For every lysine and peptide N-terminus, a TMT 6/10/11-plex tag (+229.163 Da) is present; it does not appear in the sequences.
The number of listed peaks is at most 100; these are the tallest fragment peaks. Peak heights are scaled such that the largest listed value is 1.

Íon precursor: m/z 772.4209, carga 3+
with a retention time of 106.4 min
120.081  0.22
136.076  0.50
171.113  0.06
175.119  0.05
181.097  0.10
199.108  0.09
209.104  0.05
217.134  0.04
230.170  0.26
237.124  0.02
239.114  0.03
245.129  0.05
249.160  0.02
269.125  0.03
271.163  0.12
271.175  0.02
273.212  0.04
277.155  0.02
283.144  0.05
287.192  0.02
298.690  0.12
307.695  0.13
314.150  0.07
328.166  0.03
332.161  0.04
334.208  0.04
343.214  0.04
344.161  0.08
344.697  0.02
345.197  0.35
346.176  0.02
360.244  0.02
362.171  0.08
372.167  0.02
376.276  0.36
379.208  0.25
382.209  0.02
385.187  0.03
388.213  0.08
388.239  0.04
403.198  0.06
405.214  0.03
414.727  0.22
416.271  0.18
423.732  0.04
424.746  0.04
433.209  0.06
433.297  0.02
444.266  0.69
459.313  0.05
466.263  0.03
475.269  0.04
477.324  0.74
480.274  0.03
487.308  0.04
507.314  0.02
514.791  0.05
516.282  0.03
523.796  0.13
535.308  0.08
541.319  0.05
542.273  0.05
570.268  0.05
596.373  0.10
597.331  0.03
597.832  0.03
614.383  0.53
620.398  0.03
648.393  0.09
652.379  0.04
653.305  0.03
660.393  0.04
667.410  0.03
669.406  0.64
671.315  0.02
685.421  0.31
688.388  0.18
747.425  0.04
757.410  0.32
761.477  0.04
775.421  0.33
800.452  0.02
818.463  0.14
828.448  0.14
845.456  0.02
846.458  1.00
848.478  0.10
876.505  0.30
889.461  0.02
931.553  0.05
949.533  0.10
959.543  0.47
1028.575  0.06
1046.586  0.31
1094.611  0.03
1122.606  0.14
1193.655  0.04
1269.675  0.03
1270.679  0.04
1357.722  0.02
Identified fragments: 376.276 (y1 +K); 477.324 (y2 +T); 614.383 (y3 +H); 307.695 (y3++); 685.421 (y4 +A); 343.214 (y4++); 848.478 (y5 +Y); 424.746 (y5++); 949.533 (y6 +T); 475.269 (y6++); 1046.586 (y7 +P); 523.796 (y7++); 1193.655 (y8 +F); 597.331 (y8++); 345.197 (b1 +D); 444.266 (b2 +V); 541.319 (b3 +P); 688.388 (b4 +F); 775.421 (b5 +S); 846.458 (b6 +A); 959.543 (b7 +I); 1122.606 (b8 +Y); 1269.675 (b9 +F); 459.313 (y2-H2O); 596.373 (y3-H2O); 298.690 (y3-H2O++); 667.410 (y4-H2O); 334.208 (y4-H2O++); 466.263 (y6-H2O++); 1028.575 (y7-H2O); 514.791 (y7-H2O++); 757.410 (b5-H2O); 828.448 (b6-H2O); 416.271 (a2); 660.393 (a4); 747.425 (a5); 818.463 (a6); 931.553 (a7); 1094.611 (a8); 171.113 (int. PT-CO); 181.097 (int. PT-H2O); 199.108 (int. PT); 209.104 (int. AH); 217.134 (int. PF-CO); 239.114 (int. HT); 245.129 (int. PF); 249.160 (int. IY-CO); 277.155 (int. IY); 314.150 (int. PFS-H2O); 328.166 (int. FPT-H2O); 332.161 (int. PFS); 344.161 (int. PTY-H2O); 346.176 (int. FPT); 362.171 (int. PTY); 372.167 (int. YAH); 403.198 (int. PFSA); 433.209 (int. PTYA); 516.282 (int. PFSAI); 570.268 (int. PTYAH); 671.315 (int. PTYAHT); 120.081 (imm F); 136.076 (imm Y); 230.170 (cleaved tag); 597.832 (y8++ isotope); 1270.679 (b9 isotope)
Plausible peptides:
- DVPFSAIYFPTYAHTK | 0.99
Modified residues: only the fixed ones
Monoisotopic mass: 2314.2403 Da
Precursor error: +0.2 ppm
Matched intensity: 79%
Bonds covered: 15 of 15
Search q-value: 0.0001
Another precursor seems to contribute: GTFIIDPNGILR [z=2] - 175.119 (y1); 388.239 (b2); 535.308 (b3); 648.393 (b4); 669.406 (y6); 761.477 (b5); 876.505 (b6)

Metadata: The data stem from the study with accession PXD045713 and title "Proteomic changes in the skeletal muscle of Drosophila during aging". This sample is of Drosophila melanogaster origin. The sample: run type: fraction series; strain: w1118; material: thorax (skeletal muscle), male; mixed conditions: age 1 week and 8 weeks; fraction: 6. Peptides were generated by digestion with trypsin. Spectra were acquired by HCD fragmentation; the instrument was Orbitrap Fusion.